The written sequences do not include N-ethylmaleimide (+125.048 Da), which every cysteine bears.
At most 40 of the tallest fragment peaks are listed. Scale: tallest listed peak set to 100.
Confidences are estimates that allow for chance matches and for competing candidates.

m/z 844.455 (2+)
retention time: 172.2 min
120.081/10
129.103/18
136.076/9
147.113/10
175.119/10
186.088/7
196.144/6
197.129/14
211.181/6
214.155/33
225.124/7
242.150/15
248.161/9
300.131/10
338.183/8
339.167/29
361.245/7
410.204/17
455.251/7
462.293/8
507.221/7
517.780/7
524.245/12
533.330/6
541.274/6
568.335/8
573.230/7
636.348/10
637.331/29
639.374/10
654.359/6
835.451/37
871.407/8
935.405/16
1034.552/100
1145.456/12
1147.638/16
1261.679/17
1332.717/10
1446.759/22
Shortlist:
1. QINANLPQEFATLTK (almost certain)
Formula: C75H122N20O24; Calculated mass: 1686.8941 Da; Matched intensity: 79%; Backbone bonds with an ion: 10 of 14; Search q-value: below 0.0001; Protein match: Liprin-alpha, isoform E (Liprin-alpha, M9PCD4); Location: 76-90
Ions assigned:
ion	m/z
y9	1034.552
p-H2O^2+	835.451
a2	214.155
b6-NH3	637.331
b3-NH3	339.167
y13	1446.759
y1-H2O	129.103
b4-NH3	410.204
y11	1261.679
y10	1147.638
b2	242.150
b5-NH3	524.245
b6-H2O	636.348
imm F	120.081
internal-NAN	300.131
y1	147.113
y12	1332.717
y2	248.161
y4	462.293
b3-H2O	338.183
internal-NA	186.088
b2-NH3	225.124
y3	361.245
y9^2+	517.780
y5	533.330
b5	541.274
b6	654.359

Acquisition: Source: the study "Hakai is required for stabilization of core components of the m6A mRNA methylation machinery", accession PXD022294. organism=Drosophila melanogaster. The sample: strain: S2R+; material: cells; genotype: control knockdown (lacZ dsRNA). enzyme=trypsin. Spectra were acquired by HCD fragmentation; the instrument was Q Exactive Plus.